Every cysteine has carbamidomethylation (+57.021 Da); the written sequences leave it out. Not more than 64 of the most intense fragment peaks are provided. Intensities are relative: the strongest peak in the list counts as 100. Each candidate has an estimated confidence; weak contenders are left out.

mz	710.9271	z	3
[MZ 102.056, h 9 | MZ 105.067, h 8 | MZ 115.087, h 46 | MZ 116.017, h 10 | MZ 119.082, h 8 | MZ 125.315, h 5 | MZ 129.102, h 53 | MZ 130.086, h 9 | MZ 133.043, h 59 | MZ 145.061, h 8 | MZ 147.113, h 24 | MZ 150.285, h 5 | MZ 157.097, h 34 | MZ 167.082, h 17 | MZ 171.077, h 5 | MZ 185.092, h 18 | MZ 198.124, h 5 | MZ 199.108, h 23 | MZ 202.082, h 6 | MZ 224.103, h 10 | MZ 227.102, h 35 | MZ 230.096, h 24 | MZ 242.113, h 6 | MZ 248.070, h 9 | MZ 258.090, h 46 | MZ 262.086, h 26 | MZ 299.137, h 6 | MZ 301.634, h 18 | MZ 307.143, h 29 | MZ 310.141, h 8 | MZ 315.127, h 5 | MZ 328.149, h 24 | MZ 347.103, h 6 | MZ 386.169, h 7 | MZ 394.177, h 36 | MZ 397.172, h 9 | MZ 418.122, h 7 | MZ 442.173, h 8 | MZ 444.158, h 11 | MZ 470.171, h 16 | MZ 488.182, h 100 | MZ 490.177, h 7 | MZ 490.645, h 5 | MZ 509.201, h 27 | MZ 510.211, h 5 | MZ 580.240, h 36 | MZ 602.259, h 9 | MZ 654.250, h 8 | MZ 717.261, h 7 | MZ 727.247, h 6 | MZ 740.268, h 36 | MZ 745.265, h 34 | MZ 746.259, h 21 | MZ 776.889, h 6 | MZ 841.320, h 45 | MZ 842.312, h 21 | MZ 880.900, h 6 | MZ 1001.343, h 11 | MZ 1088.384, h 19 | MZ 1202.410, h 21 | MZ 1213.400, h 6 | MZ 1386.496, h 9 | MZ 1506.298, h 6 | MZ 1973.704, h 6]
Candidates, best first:
1. PETCPCPSGGSCTCADSCK (99%)
Modified residues: only the fixed ones
Formula: C79H127N25O34S5
Calculated mass: 2129.7581 Da
Precursor error: +0.7 ppm
Share of listed intensity explained: 80%
From protein: Metallothionein-3 (MT3, P25713)
Position in protein: 3-21
Precursor neutral mass: 2129.759 Da
Order taken from the database: P1-E2, P5-C6
Annotated peaks:
[MZ 102.056, h 9, assignment E immonium | MZ 105.067, h 8, assignment unassigned | MZ 115.087, h 46, assignment unassigned | MZ 116.017, h 10, assignment unassigned | MZ 119.082, h 8, assignment unassigned | MZ 125.315, h 5, assignment unassigned | MZ 129.102, h 53, assignment y_1-H2O | MZ 130.086, h 9, assignment y_1-NH3 | MZ 133.043, h 59, assignment C(cam) immonium | MZ 145.061, h 8, assignment internal SG | MZ 147.113, h 24, assignment y_1 | MZ 150.285, h 5, assignment unassigned | MZ 157.097, h 34, assignment internal PS-CO | MZ 167.082, h 17, assignment internal PS-H2O | MZ 171.077, h 5, assignment unassigned | MZ 185.092, h 18, assignment internal PS | MZ 198.124, h 5, assignment unassigned | MZ 199.108, h 23, assignment a_2 | MZ 202.082, h 6, assignment internal SGG | MZ 224.103, h 10, assignment internal PSG-H2O | MZ 227.102, h 35, assignment b_2 | MZ 230.096, h 24, assignment internal CP-CO | MZ 242.113, h 6, assignment internal PSG | MZ 248.070, h 9, assignment internal SC | MZ 258.090, h 46, assignment internal CP | MZ 262.086, h 26, assignment internal TC | MZ 299.137, h 6, assignment unassigned | MZ 301.634, h 18, assignment unassigned | MZ 307.143, h 29, assignment y_2 | MZ 310.141, h 8, assignment b_3-H2O | MZ 315.127, h 5, assignment unassigned | MZ 328.149, h 24, assignment b_3 | MZ 347.103, h 6, assignment internal CAD | MZ 386.169, h 7, assignment internal PSGGS | MZ 394.177, h 36, assignment y_3 | MZ 397.172, h 9, assignment unassigned | MZ 418.122, h 7, assignment internal CPC | MZ 442.173, h 8, assignment internal PCPS | MZ 444.158, h 11, assignment unassigned | MZ 470.171, h 16, assignment b_4-H2O | MZ 488.182, h 100, assignment b_4 | MZ 490.177, h 7, assignment unassigned | MZ 490.645, h 5, assignment unassigned | MZ 509.201, h 27, assignment y_4 | MZ 510.211, h 5, assignment unassigned | MZ 580.240, h 36, assignment y_5 | MZ 602.259, h 9, assignment unassigned | MZ 654.250, h 8, assignment unassigned | MZ 717.261, h 7, assignment unassigned | MZ 727.247, h 6, assignment b_6-H2O | MZ 740.268, h 36, assignment y_6 | MZ 745.265, h 34, assignment b_6 | MZ 746.259, h 21, assignment unassigned | MZ 776.889, h 6, assignment unassigned | MZ 841.320, h 45, assignment y_7 | MZ 842.312, h 21, assignment b_7 | MZ 880.900, h 6, assignment unassigned | MZ 1001.343, h 11, assignment y_8 | MZ 1088.384, h 19, assignment y_9 | MZ 1202.410, h 21, assignment y_11 | MZ 1213.400, h 6, assignment unassigned | MZ 1386.496, h 9, assignment y_13 | MZ 1506.298, h 6, assignment unassigned | MZ 1973.704, h 6, assignment unassigned]

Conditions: Taxon: Homo sapiens. Experimental condition: run type: fraction series; material: post-mortem brain tissue; clinical group: dementia; fraction: ERLIC fraction 19. Dissociation method: HCD.